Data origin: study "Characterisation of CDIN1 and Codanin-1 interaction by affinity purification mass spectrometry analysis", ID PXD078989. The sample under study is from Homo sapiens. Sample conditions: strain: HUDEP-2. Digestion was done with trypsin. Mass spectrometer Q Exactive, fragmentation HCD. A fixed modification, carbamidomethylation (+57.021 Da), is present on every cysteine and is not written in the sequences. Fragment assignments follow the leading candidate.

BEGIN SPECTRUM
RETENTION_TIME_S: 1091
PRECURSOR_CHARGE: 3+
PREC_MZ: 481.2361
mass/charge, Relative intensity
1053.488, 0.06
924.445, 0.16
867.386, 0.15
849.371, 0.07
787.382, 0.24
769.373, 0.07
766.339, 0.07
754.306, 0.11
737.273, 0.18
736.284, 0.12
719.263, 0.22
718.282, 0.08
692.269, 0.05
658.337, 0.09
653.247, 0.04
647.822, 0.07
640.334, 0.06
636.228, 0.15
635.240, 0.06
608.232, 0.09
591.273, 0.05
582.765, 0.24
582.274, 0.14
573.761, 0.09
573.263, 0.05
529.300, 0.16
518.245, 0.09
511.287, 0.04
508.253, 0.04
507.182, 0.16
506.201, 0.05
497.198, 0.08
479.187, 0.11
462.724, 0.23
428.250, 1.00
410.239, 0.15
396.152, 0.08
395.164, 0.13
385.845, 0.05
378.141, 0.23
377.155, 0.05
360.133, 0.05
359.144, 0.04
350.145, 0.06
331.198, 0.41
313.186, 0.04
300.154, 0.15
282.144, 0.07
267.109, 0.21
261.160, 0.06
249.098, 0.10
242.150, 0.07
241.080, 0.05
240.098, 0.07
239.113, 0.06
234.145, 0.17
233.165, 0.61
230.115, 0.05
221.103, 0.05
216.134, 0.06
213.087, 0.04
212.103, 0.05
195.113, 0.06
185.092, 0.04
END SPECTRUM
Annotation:
| m/z | ion |
|---|---|
| 234.145 | y2 |
| 331.198 | y3 |
| 428.250 | y4 |
| 529.300 | y5 |
| 658.337 | y6 |
| 787.382 | y7 |
| 924.445 | y8 |
| 462.724 | y8^2+ |
| 1053.488 | y9 |
| 591.273 | y10^2+ |
| 647.822 | y11^2+ |
| 261.160 | b2 |
| 216.134 | y2-H2O |
| 313.186 | y3-H2O |
| 410.239 | y4-H2O |
| 511.287 | y5-H2O |
| 640.334 | y6-H2O |
| 769.373 | y7-H2O |
| 518.245 | y9-H2O^2+ |
| 582.274 | y10-H2O^2+ |
| 582.765 | y10-NH3^2+ |
| 233.165 | a2 |
| 185.092 | int(PS) |
| 195.113 | int(PP) |
| 239.113 | int(EH-CO) |
| 242.150 | int(LQ) |
| 249.098 | int(EH-H2O) |
| 267.109 | int(EH) |
| 282.144 | int(PPS) |
| 378.141 | int(EHE-H2O) |
| 396.152 | int(EHE) |
| 497.198 | int(HEET) |
| 508.253 | int(LQEH) |
Likeliest peptide: FLQEHEETPPSK
Probability: 99%
Calculated mass: 1440.6885 Da
Mass error: -1.4 ppm
Intensity explained: 66%
Cleavages seen: 10 of 11
From protein: CDAN1-interacting nuclease 1 (CDIN1, Q9Y2V0)
Residues whose order the peaks leave open: S11-K12